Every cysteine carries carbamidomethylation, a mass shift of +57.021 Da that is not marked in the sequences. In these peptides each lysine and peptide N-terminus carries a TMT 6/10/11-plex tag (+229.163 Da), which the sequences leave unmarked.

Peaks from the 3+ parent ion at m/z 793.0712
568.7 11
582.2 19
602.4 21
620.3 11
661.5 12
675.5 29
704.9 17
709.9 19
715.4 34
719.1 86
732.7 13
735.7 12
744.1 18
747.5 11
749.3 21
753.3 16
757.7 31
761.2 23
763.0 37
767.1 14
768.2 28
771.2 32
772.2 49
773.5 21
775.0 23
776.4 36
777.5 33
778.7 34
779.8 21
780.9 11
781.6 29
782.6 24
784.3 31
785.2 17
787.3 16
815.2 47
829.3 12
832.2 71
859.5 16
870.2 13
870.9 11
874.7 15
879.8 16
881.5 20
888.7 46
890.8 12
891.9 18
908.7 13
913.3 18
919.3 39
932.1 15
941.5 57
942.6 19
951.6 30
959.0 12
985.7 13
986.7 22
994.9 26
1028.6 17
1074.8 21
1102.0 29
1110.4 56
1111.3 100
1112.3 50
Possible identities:
- CTEEGKWSPELPVCAR [almost certain]
Modifications: only the fixed ones; Formula: C97[13C]8H167N25[15N]2O31S2; Precursor mass error: -2.3 ppm; Protein match: Beta-2-glycoprotein 1 (Apoh, P26644); Location: 76-91; Precursor neutral mass: 2376.192 Da; Residues the ladder does not order: T2-E3, G5-W7, P9-E10, P12-V13, C14-A15
Marked peaks: y5 = 602.4, y6 = 715.4, y8 = 941.5, y9 = 1028.6, y12++ = 815.2, y15++ = 994.9, b3 = 620.3, b4 = 749.3, b7++ = 675.5, b8++ = 719.1, b10++ = 832.2, b11++ = 888.7, b13++ = 986.7, b15++ = 1102.0, precursor-H2O+++ = 787.3, y8 M+1 = 942.6

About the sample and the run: Origin (species): Rattus norvegicus. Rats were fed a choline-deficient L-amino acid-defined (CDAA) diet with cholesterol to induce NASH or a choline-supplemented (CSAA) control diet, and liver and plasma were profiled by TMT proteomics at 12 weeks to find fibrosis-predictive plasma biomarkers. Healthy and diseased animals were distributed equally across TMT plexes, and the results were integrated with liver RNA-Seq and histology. Experimental condition: strain: Han Wistar (RjHan:WI); time: 12 weeks on diet; diet: CDAA and CSAA animals mixed in one TMT plex. Enzymatic digestion was performed using trypsin. Spectra from Orbitrap Fusion Lumos, fragmentation method CID. Fragment tolerance: 0.5 m/z.